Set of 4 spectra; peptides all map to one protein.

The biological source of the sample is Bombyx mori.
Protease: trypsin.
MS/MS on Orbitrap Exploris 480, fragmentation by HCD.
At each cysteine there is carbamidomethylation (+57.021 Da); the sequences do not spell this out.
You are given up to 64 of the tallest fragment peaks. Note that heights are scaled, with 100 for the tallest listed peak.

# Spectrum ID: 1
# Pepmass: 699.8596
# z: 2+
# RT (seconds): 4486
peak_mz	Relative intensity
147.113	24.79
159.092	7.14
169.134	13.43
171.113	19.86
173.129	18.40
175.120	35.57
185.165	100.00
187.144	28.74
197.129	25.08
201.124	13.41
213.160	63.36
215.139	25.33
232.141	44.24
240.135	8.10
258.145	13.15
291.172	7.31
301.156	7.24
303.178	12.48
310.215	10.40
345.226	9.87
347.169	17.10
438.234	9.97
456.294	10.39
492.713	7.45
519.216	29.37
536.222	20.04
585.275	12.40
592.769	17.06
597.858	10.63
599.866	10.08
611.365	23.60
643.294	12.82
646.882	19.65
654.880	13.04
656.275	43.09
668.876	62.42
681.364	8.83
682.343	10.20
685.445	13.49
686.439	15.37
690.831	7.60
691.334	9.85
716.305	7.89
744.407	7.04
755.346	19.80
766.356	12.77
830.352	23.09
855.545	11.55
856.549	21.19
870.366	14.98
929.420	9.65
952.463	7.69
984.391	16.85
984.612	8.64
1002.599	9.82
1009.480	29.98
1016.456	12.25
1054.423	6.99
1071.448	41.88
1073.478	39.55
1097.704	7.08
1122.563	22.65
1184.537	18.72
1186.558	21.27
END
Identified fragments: 147.113 y1 | 438.234 y3 | 585.275 y4 | 716.305 y5 | 830.352 y6 | 929.420 y7 | 1016.456 y8 | 1073.478 y9 | 1186.558 y10 | 213.160 b2 | 258.145 y2-NH3 | 766.356 y6-CH4SO | 1009.480 y9-CH4SO | 1122.563 y10-CH4SO | 185.165 a2
Ranked matches: {"LVIGSVNMM[Oxidation]YQK": 0.90, "LVIGSVNM[Oxidation]MYQK": 0.05}
The site of the modification is ambiguous.

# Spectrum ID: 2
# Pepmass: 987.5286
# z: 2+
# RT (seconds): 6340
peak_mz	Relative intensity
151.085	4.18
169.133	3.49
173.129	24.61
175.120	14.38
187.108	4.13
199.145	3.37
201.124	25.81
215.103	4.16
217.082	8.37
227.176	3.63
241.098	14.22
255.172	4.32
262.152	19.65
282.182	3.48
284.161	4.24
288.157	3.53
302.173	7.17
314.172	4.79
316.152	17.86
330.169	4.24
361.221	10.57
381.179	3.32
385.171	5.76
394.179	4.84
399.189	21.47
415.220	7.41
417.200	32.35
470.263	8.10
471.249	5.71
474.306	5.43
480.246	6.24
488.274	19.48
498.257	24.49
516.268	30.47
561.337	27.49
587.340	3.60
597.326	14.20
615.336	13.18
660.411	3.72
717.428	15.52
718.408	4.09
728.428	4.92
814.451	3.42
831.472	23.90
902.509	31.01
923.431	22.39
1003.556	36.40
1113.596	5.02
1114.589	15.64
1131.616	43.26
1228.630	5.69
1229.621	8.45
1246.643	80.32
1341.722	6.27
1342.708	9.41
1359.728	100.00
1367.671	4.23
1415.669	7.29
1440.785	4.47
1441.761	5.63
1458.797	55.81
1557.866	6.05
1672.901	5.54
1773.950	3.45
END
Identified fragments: 175.120 y1 | 262.152 y2 | 361.221 y3 | 474.306 y4 | 561.337 y5 | 660.411 y6 | 717.428 y7 | 831.472 y8 | 902.509 y9 | 1003.556 y10 | 1131.616 y11 | 1246.643 y12 | 1359.728 y13 | 1458.797 y14 | 1557.866 y15 | 1672.901 y16 | 1773.950 y17 | 201.124 b2 | 302.173 b3 | 417.200 b4 | 516.268 b5 | 615.336 b6 | 728.428 b7 | 814.451 y8-NH3 | 1113.596 y11-H2O | 1114.589 y11-NH3 | 1228.630 y12-H2O | 1229.621 y12-NH3 | 1341.722 y13-H2O | 1342.708 y13-NH3 | 1440.785 y14-H2O | 1441.761 y14-NH3 | 284.161 b3-H2O | 399.189 b4-H2O | 498.257 b5-H2O | 597.326 b6-H2O | 173.129 a2 | 488.274 a5 | 587.340 a6 | 187.108 internal VS | 199.145 internal VV | 215.103 internal DV | 217.082 internal TD | 314.172 internal DVV | 316.152 internal TDV | 330.169 internal LTD | 415.220 internal TDVV
Ranked matches: {"SLTDVVLDQTANGVSLVSR": 0.99}

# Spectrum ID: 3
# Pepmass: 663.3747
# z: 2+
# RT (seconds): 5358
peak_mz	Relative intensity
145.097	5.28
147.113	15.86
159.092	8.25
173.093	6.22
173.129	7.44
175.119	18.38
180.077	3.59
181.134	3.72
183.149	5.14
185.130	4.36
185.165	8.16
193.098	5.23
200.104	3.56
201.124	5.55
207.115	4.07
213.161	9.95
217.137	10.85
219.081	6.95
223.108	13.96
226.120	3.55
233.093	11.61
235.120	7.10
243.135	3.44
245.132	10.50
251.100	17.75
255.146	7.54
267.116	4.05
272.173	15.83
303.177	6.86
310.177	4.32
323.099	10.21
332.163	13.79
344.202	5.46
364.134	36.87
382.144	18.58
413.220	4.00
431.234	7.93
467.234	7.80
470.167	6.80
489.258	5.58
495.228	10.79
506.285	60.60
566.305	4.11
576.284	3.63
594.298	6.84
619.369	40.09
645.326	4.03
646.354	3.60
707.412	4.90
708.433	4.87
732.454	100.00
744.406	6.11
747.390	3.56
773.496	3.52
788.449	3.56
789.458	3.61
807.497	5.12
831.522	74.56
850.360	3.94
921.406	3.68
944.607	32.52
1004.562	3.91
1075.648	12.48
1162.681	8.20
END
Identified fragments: 175.119 y1 | 272.173 y2 | 506.285 y4 | 619.369 y5 | 732.454 y6 | 831.522 y7 | 944.607 y8 | 1075.648 y9 | 1162.681 y10 | 251.100 b2 | 382.144 b3 | 495.228 b4 | 594.298 b5 | 255.146 y2-NH3 | 489.258 y4-NH3 | 233.093 b2-H2O | 364.134 b3-H2O | 576.284 b5-H2O | 223.108 a2 | 467.234 a4 | 566.305 a5 | 185.165 internal LV-CO | 213.161 internal LV | 217.137 internal ML-CO | 219.081 internal SM | 235.120 internal PH | 245.132 internal ML | 332.163 internal SML | 344.202 internal MLV | 431.234 internal SMLV
Ranked matches: {"YSMLVILPHPR": 0.99}

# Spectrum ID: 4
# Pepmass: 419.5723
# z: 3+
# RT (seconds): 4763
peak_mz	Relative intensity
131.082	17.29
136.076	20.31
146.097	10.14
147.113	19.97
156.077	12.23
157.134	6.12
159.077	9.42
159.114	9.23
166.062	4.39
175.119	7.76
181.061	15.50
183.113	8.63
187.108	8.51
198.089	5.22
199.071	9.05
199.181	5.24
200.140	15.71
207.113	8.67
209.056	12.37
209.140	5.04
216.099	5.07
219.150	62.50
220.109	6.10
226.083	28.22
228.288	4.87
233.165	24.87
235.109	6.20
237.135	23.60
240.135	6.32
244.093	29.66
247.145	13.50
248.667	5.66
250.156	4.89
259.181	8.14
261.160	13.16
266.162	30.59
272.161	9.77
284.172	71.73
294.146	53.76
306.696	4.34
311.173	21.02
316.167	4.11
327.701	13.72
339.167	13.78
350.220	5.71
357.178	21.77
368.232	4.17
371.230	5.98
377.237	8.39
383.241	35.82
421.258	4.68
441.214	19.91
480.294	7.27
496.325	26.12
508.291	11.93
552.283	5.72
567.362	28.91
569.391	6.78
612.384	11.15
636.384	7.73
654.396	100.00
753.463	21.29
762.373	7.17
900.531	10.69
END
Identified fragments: 147.113 y1 | 284.172 y2 | 383.241 y3 | 496.325 y4 | 248.667 y4++ | 567.362 y5 | 654.396 y6 | 327.701 y6++ | 753.463 y7 | 377.237 y7++ | 900.531 y8 | 244.093 b2 | 357.178 b3 | 266.162 y2-H2O | 636.384 y6-H2O | 368.232 y7-H2O++ | 226.083 b2-H2O | 339.167 b3-H2O | 216.099 a2 | 131.082 internal SA-CO | 159.077 internal SA | 159.114 internal VS-CO | 187.108 internal VS | 209.140 internal VH-CO | 219.150 internal FV-CO | 233.165 internal IF-CO | 237.135 internal VH | 247.145 internal FV | 261.160 internal IF | 272.161 internal SAI | 350.220 internal IVH | 371.230 internal VSAI | 421.258 internal AIVH
Ranked matches: {"ENIFVSAIVHK": 0.99}

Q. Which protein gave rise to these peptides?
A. Serpin-5 (692688, Q6Q2D5).

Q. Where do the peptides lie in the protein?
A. SLTDVVLDQTANGVSLVSR (88-106), LVIGSVNMMYQK (204-215), YSMLVILPHPR (241-251), ENIFVSAIVHK (326-336).

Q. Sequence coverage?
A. Coverage = 53/395 residues = 13%.